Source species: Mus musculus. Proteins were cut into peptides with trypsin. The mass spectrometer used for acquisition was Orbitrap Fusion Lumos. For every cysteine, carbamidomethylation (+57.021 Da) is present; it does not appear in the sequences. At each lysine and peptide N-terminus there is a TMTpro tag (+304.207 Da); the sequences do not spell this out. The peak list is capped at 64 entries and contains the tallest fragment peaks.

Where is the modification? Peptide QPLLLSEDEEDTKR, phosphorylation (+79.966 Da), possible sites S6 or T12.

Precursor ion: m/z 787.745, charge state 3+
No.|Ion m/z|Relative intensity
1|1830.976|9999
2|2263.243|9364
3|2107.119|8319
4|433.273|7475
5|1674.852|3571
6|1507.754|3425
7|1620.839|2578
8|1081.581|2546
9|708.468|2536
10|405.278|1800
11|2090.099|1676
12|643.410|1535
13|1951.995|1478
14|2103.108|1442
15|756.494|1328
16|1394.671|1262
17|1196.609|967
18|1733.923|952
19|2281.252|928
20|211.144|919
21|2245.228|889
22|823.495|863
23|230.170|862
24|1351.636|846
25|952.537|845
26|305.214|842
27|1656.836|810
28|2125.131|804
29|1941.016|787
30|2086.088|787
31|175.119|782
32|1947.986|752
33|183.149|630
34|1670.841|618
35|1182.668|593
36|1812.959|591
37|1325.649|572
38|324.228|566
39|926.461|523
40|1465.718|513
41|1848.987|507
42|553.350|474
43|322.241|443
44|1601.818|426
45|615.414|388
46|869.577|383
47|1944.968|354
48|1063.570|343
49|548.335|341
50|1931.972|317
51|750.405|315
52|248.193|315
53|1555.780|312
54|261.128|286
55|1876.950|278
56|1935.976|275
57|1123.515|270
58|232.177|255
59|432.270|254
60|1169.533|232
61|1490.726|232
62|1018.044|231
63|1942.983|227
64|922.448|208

Judged by y3 at 708.468, y6 at 1081.581 and y7 at 1196.609, the fit is to S6 and not to T12. The site is S6: QPLLLS[Phospho]EDEEDTKR.

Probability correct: 99%
Ions assigned: {"y1": 175.12, "y3": 708.47, "y4": 823.50, "y5": 952.54, "y6": 1081.58, "y7": 1196.61, "y8": 1325.65, "b1": 433.27, "b3": 643.41, "b4": 756.49, "b5": 869.58, "y6-H2O": 1063.57, "y9-H3PO4": 1394.67, "y10-H3PO4": 1507.75, "y11-H3PO4": 1620.84, "y12-H3PO4": 1733.92, "y13-H3PO4": 1830.98, "b8-H3PO4": 1182.67, "b11-H3PO4": 1555.78, "b12-H3PO4": 1656.84, "a1": 405.28, "a3": 615.41, "PL-CO internal": 183.15, "PL internal": 211.14, "PLL internal": 324.23, "cleaved tag": 305.21}